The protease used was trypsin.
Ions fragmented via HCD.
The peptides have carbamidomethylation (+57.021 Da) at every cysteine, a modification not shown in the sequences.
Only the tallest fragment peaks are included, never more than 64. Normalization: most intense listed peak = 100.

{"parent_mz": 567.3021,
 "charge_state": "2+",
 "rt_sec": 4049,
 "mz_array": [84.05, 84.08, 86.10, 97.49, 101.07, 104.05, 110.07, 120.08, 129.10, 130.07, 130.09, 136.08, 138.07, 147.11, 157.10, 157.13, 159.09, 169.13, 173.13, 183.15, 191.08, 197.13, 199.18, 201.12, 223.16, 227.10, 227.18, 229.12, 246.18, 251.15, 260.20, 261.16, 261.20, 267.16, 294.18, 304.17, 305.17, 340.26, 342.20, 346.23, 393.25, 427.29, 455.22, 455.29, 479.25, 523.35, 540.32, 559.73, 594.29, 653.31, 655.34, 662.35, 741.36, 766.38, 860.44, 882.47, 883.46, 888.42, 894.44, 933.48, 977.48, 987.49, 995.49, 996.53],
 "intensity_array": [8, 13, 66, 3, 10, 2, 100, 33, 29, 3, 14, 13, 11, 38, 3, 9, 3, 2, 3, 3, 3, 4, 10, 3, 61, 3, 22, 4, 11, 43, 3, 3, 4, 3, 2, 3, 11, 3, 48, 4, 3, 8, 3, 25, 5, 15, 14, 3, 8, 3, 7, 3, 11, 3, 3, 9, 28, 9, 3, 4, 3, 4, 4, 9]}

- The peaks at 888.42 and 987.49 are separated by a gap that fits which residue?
  It works out to 99.07, which fits valine (V) (residue mass 99.07).

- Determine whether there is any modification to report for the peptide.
  Yes. To be listed: deamidation on N5.

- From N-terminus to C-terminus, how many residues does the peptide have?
  Its length is 9 residues.

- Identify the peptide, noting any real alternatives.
  HIIDN[Deamidated]FFVK (very strong)

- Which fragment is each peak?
  y1 +K 147.11; y2 +V 246.18; y3 +F 393.25; y4 +F 540.32; y5 +N[Deamidated] 655.34; y7 +ID 883.46; b2 +HI 251.15; b5 +IDN[Deamidated] 594.29; b6 +F 741.36; b7 +F 888.42; b8 +V 987.49; y1-H2O 129.10; y1-NH3 130.09; b3-H2O 346.23; a2 223.16; internal II-CO 199.18; internal ID-CO 201.12; internal II 227.18; internal ID 229.12; internal IID 342.20; immonium K-NH3 84.08; immonium L/I 86.10; immonium H 110.07; immonium F 120.08

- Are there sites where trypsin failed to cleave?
  No.

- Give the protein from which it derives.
  Transcription intermediary factor 1-alpha (TRIM24, O15164), residues 138 to 146.

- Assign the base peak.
  The signal at m/z 110.07 is annotated immonium H: the immonium ion of histidine.